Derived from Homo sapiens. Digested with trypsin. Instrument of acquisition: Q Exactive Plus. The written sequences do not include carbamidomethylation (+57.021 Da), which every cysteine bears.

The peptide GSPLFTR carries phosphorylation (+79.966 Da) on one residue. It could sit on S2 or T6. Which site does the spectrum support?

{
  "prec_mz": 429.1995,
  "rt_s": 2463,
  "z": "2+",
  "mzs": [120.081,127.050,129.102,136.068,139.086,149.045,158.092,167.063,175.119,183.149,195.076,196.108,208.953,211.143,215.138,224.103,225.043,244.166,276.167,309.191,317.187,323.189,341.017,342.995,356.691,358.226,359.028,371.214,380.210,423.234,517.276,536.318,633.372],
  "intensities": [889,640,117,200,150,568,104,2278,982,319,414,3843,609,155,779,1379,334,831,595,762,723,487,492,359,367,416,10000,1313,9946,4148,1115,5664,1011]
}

Compatible with y_3 at 423.234, y_4 at 536.318 and y_5 at 633.372: S2. Not compatible: T6. The peptide is GS[Phospho]PLFTR, with the modification on S2.

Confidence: very strong
Fragment ions: 380.210 (parent-H3PO4 2+) | 536.318 (y_4) | 423.234 (y_3) | 224.103 (b_3-H3PO4) | 633.372 (y_5) | 175.119 (y_1) | 120.081 (imm. F) | 317.187 (y_5 2+) | 127.050 (b_2-H3PO4) | 276.167 (y_2) | 183.149 (internal-PL-CO) | 211.143 (internal-PL) | 158.092 (y_1-NH3)